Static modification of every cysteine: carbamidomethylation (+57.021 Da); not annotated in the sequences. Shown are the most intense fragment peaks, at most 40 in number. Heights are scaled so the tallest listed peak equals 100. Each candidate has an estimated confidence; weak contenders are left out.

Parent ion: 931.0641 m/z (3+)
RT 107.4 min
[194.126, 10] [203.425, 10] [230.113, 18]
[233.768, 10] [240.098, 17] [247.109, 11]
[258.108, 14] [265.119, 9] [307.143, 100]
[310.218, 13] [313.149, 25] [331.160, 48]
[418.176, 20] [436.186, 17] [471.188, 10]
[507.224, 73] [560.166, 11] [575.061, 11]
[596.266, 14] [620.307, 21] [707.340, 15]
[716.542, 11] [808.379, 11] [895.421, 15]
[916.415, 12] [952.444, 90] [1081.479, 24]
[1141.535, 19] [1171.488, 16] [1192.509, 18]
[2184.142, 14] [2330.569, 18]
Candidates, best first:
- TGATPNQCNSGTYTEQEGSTSIAECK, 0.90
PTMs: only the fixed ones; Chemical formula: C110H175N33O48S2; Calculated monoisotopic mass: 2790.1709 Da; Mass error: -0.1 ppm; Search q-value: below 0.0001
Identified fragments: y2 307.143 | y9 952.444 | y4 507.224 | b4 331.160 | b4-H2O 313.149 | y10 1081.479 | y5 620.307 | y3-H2O 418.176 | y11-NH3 1192.509 | b3 230.113 | internal EQ-H2O 240.098 | y3 436.186 | b12-H2O 1171.488 | y8 895.421 | y6 707.340 | internal EQ 258.108 | y11-H2O²⁺ 596.266 | y7 808.379 | internal TY-H2O 247.109 | internal TY 265.119

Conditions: Sample species: Trichoplax sp. H2. The sample: material: whole animals. Digestion: trypsin. Mass spectrometer Q Exactive, fragmentation HCD.